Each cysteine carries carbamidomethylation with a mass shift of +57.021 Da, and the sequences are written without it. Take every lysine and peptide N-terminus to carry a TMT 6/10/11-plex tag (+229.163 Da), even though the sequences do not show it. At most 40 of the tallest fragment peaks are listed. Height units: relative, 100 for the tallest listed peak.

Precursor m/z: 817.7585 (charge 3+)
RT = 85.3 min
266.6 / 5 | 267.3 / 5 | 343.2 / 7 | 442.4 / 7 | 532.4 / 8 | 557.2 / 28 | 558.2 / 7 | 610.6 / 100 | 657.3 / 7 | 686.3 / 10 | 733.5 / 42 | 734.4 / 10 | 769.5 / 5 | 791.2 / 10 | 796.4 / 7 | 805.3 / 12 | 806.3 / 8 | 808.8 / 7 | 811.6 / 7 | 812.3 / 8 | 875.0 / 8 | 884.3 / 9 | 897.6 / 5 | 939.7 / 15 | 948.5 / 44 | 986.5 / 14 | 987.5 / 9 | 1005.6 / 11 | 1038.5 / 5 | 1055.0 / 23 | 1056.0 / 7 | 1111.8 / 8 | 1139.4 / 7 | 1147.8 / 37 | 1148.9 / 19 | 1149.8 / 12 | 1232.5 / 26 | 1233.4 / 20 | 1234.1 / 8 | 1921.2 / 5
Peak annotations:
532.4  y_2
266.6  y_2²⁺
610.6  y_8²⁺
733.5  y_10²⁺
791.2  y_11²⁺
948.5  y_14²⁺
1005.6  y_15²⁺
1055.0  y_16²⁺
343.2  b_1
442.4  b_2
557.2  b_3
686.3  b_4
986.5  b_7
1232.5  b_9
1038.5  b_16²⁺
796.4  b_5-H2O
811.6  p-H2O³⁺
558.2  b_3 iso1
987.5  b_7 iso1
1233.4  b_9 iso1
Peptide call: IVDEQGDMDFQISPDRK (very strong, 99%)
Chemical formula: C100[13C]8H173N25[15N]2O35S; Explained intensity: 66%; Backbone bonds with an ion: 9 of 16; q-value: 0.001; Order not shown by the fragments: Q5-G6, M8-D9, F10-D15

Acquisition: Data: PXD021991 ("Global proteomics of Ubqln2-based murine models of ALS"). Species in the dataset: Homo sapiens and Mus musculus. Experimental condition: material: hippocampus; tmt channels: Ubqln2 knockout and wild type littermates mixed; method: TMT10-plex SPS-MS3, Orbitrap Fusion; fraction: 1. Enzyme: trypsin. Fragment ions were generated by CID. Fragment m/z values are accurate only to about 0.5.